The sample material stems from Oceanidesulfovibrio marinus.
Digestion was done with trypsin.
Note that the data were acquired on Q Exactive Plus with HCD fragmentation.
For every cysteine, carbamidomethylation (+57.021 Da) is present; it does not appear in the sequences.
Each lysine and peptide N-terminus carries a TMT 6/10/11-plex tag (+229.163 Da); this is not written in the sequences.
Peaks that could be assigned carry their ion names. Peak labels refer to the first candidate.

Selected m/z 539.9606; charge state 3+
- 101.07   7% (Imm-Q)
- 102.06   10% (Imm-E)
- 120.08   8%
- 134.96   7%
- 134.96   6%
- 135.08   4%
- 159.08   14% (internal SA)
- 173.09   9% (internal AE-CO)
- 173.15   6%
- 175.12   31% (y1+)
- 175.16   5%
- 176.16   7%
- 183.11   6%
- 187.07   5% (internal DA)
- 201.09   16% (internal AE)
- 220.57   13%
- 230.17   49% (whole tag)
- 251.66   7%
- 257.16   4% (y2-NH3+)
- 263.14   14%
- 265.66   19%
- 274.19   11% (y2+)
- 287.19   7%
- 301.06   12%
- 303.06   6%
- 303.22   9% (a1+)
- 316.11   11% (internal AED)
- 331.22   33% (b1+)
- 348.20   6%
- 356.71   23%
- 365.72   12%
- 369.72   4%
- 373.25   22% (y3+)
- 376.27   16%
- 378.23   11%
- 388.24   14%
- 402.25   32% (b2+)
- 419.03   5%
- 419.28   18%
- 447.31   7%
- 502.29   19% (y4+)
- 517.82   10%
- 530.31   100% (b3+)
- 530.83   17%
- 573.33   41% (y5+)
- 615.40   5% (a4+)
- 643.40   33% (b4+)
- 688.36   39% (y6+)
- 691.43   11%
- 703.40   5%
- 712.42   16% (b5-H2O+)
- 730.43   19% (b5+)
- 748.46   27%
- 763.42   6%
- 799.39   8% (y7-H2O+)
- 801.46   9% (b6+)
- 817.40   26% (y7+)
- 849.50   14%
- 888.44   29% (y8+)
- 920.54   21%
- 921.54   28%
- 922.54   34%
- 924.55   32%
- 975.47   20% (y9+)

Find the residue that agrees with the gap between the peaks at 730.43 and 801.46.
Difference 71.03, in line with alanine (A) (residue mass 71.04).

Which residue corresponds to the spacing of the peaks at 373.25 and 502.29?
gap=129.04; residue=glutamate (E); residue mass=129.04

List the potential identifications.
TAQLSAEDAEVVR
Confidence in the match: high
Alternative assignments: -

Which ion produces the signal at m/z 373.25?
m/z 373.25 is due to y3+, that is, the last 3 residues (VVR), charge 1+.